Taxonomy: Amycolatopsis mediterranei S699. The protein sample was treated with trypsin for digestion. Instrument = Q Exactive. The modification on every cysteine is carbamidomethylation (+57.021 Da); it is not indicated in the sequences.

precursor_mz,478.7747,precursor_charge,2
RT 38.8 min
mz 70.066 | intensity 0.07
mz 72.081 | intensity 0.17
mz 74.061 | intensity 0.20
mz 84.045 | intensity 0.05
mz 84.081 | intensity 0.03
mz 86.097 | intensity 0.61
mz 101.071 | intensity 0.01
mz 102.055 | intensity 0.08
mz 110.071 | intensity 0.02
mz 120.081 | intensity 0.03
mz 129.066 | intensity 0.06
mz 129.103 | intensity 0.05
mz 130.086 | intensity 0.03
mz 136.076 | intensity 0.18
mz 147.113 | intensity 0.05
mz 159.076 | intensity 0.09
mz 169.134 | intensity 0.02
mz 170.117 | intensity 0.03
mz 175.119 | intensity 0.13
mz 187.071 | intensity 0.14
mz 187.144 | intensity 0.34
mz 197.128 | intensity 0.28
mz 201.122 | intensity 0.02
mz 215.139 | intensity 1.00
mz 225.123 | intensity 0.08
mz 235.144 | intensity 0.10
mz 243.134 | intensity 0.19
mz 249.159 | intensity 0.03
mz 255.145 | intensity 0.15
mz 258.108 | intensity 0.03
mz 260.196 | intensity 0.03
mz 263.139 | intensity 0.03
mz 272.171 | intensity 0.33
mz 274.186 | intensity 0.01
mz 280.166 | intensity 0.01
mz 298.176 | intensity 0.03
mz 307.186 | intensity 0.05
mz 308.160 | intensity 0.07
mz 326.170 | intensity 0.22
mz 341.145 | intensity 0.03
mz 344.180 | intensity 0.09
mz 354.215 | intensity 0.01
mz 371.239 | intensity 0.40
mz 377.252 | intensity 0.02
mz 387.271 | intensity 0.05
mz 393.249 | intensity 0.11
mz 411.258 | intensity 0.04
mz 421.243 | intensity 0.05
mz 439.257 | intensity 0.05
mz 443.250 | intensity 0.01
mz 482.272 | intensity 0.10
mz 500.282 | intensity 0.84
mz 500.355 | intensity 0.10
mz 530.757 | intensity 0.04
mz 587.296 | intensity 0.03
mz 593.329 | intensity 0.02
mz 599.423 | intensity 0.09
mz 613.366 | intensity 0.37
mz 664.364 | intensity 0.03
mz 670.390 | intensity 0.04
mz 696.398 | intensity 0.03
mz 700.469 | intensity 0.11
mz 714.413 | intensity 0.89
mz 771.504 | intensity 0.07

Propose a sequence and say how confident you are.
* EITLEVPR (99%)

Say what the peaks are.
175.119 is y1 +R | 272.171 is y2 +P | 371.239 is y3 +V | 500.282 is y4 +E | 613.366 is y5 +L | 307.186 is y5²⁺ | 714.413 is y6 +T | 243.134 is b2 +EI | 344.180 is b3 +T | 255.145 is y2-NH3 | 354.215 is y3-NH3 | 482.272 is y4-H2O | 696.398 is y6-H2O | 225.123 is b2-H2O | 326.170 is b3-H2O | 439.257 is b4-H2O | 102.055 is a1 | 215.139 is a2 | 169.134 is internal-VP-CO | 197.128 is internal-VP | 443.250 is internal-TLEV | 70.066 is immonium P | 72.081 is immonium V | 74.061 is immonium T | 84.045 is immonium E-H2O | 86.097 is immonium L/I

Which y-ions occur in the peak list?
y1, y2, y3, y4, y5 and y6.

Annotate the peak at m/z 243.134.
That's b2 at m/z 243.134, in other words the first 2 residues (EI), charge 1+.

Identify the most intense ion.
Peak at m/z 215.139, assigned a2: the first 2 residues (EI), charge 1+, minus CO.